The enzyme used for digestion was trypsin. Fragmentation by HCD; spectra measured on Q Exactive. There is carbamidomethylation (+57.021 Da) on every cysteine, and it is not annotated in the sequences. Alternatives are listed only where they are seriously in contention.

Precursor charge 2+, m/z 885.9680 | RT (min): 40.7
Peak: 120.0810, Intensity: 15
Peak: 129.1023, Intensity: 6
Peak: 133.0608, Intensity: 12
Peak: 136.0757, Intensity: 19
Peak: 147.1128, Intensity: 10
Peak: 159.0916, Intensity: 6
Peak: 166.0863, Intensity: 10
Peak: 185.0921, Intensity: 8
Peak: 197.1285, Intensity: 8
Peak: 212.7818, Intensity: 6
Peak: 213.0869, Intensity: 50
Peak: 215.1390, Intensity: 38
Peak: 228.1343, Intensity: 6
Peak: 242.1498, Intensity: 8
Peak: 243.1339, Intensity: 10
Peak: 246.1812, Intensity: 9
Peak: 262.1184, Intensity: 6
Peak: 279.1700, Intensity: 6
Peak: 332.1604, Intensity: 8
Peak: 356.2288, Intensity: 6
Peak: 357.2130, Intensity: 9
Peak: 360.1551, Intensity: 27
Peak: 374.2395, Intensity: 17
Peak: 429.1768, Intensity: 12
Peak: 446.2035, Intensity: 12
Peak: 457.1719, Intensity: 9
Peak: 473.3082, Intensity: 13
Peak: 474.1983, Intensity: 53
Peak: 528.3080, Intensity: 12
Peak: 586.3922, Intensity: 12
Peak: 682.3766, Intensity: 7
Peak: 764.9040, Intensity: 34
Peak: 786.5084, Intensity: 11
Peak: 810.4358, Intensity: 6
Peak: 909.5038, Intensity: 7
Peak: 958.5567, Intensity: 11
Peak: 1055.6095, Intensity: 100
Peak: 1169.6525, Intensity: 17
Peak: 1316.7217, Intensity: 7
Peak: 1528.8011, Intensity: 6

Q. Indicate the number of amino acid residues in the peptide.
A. Residue count: 16.

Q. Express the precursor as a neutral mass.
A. That works out to 1769.921 Da: (m/z − 1.00728) × 2.

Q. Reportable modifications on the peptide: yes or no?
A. None.

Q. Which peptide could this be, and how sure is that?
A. EIPDFNPGDTVLVQVK (99%)

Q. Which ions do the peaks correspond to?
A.
1055.6095,y10
474.1983,int(PDFN)
213.0869,int(PD)
215.1390,a2
764.9040,y14^2
360.1551,int(PDF)
1169.6525,y11
374.2395,y3
120.0810,imm(F)
473.3082,y4
586.3922,y5
528.3080,y10^2
958.5567,y9
786.5084,y7
243.1339,b2
147.1128,y1
246.1812,y2
357.2130,y3-NH3
185.0921,int(PD-CO)
1316.7217,y12
1528.8011,y14
129.1023,y1-H2O
356.2288,y3-H2O
228.1343,int(VQ)
262.1184,int(FN)

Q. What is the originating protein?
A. Large ribosomal subunit protein bL19 (rplS, Q5ZYH7), residues 17 to 32.